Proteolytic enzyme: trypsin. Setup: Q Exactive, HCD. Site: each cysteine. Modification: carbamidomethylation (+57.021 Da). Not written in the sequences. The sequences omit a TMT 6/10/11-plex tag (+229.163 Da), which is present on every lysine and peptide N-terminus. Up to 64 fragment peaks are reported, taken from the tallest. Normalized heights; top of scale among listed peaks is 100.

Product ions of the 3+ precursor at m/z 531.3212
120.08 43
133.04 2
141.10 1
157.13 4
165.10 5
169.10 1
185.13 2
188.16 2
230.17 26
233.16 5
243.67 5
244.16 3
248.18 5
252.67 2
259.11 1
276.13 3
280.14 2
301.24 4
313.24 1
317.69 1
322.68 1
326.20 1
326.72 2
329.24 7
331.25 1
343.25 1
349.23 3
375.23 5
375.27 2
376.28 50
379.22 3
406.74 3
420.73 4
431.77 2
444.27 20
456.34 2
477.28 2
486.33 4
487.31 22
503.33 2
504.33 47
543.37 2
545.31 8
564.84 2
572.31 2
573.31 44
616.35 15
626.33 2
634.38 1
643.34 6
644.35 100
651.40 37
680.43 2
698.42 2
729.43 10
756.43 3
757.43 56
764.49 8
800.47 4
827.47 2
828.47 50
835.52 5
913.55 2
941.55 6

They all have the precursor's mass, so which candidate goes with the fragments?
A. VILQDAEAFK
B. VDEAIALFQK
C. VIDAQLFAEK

B - VDEAIALFQK. Matched fragment ions of the b and y series: 2 for A, 14 for B and 3 for C.

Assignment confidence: 99%
Assignments: 644.35 is b4, 757.43 is b5, 376.28 is y1, 828.47 is b6, 504.33 is y2, 573.31 is b3, 120.08 is imm. F, 651.40 is y3, 230.17 is intact tag, 487.31 is y2-NH3, 444.27 is b2, 616.35 is a4, 729.43 is a5, 764.49 is y4, 545.31 is a3, 329.24 is b1, 941.55 is b7, 835.52 is y5, 486.33 is y2-H2O, 800.47 is a6, 301.24 is a1, 157.13 is AI-CO internal, 244.16 is y2-NH3^2+, 276.13 is FQ internal, 626.33 is b4-H2O, 252.67 is y2^2+, 185.13 is AI internal, 913.55 is a7, 326.20 is y3^2+, 317.69 is y3-NH3^2+, 634.38 is y3-NH3